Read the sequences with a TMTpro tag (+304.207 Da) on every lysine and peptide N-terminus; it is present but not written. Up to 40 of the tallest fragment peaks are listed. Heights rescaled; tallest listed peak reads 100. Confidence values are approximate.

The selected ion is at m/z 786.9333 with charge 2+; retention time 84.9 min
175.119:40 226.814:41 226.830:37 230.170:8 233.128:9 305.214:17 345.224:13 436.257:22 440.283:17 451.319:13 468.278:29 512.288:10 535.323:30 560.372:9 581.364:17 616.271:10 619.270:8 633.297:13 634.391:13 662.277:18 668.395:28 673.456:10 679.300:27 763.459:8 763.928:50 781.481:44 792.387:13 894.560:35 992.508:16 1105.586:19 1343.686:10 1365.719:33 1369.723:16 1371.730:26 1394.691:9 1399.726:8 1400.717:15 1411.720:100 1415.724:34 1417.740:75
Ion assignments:
175.119 → y1
679.300 → y5
792.387 → y6
992.508 → y8
1105.586 → y9
468.278 → b1
581.364 → b2
668.395 → b3
781.481 → b4
894.560 → b5
662.277 → y5-NH3
763.459 → b4-H2O
440.283 → a1
305.214 → cleaved tag
Ranking: {"YLSLLPYT[Formyl]DR": "good, 85%"}
Mods: formylation on T8
Chemical formula: C67[13C]7H114N14[15N]2O21
Precursor mass error: +0.0 ppm
Explained intensity: 35%
Precursor neutral mass: 1571.852 Da

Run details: The protease here was trypsin. The instrument was Orbitrap Fusion Lumos.